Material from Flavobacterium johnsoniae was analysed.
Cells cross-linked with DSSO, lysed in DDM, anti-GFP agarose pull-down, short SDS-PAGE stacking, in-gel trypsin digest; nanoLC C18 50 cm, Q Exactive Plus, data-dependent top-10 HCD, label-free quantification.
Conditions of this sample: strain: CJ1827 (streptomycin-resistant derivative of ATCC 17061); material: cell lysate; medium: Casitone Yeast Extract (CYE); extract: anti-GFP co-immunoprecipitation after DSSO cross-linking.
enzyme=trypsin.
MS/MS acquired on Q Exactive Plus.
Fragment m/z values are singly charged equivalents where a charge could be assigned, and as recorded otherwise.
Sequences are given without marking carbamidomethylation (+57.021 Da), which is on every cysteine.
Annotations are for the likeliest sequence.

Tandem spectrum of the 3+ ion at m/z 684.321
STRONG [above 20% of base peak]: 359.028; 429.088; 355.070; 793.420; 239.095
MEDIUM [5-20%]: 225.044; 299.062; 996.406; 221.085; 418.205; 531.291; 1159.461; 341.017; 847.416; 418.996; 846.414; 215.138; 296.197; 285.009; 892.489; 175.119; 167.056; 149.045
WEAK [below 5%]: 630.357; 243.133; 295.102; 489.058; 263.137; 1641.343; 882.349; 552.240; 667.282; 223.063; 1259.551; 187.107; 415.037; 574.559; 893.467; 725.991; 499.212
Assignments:
- 175.12: y1
- 187.11: a2
- 418.21: y4
- 531.29: y5
- 552.24: b5
- 630.36: y6
- 793.42: y7
- 892.49: y8
- 996.41: b9
- 1159.46: b10
Proposed peptide: DVEHANTN[Deamidated]NYVYVIGADR (50%); DVEHAN[Deamidated]TNNYVYVIGADR (40%); DVEHANTNN[Deamidated]YVYVIGADR (10%)
Positional isomers that this scan does not fully resolve.
Observed mass: 2049.941 Da